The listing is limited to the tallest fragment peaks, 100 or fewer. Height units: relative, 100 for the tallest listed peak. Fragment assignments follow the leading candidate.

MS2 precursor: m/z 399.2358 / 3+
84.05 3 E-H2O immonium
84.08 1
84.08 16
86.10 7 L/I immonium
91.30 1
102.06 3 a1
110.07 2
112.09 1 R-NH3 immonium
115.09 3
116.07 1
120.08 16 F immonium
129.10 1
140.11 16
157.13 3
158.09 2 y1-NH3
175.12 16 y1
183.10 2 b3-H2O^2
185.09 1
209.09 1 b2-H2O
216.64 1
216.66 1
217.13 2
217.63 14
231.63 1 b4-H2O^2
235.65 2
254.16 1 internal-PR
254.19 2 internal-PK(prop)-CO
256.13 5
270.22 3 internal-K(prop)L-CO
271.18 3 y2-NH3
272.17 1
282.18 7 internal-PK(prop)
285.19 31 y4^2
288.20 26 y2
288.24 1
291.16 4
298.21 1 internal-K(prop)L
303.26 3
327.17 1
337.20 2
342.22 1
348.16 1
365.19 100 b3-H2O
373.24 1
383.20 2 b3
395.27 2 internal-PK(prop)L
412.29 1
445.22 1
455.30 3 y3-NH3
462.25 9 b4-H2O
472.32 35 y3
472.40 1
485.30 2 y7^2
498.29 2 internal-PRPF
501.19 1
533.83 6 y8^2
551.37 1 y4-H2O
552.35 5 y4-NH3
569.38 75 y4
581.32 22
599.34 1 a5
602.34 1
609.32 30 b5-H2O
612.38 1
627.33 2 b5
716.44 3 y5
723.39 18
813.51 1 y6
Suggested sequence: EPRPFPK(prop)LR (90%)
PTMs: propionylation on K7 | Formula: C56H90N16O13 | Calculated mass: 1194.6873 Da | Mass error: -1.5 ppm | Cleavages seen: 8 of 8 | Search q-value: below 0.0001 | Measured neutral mass: 1194.686 Da | Residues the ladder does not order: none

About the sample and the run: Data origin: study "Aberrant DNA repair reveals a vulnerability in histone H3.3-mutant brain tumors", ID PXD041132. The analysed material came from Homo sapiens. The study asks how pediatric glioma histone H3.3 mutations (K27M, G34R, G34V) affect histone modifications alongside aberrant DNA repair. U2OS cells expressing SNAP-tagged wild-type or mutant H3.3 were extracted, and histone bands were profiled for post-translational modifications by label-free LC-MS/MS, with solvent blanks included. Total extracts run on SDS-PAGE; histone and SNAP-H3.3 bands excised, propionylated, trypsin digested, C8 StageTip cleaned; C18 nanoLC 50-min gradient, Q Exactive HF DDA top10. Recorded for this sample: strain: U2OS; material: cells (histone gel bands from total extract). Protease used: trypsin. MS/MS on Q Exactive HF, fragmentation by HCD.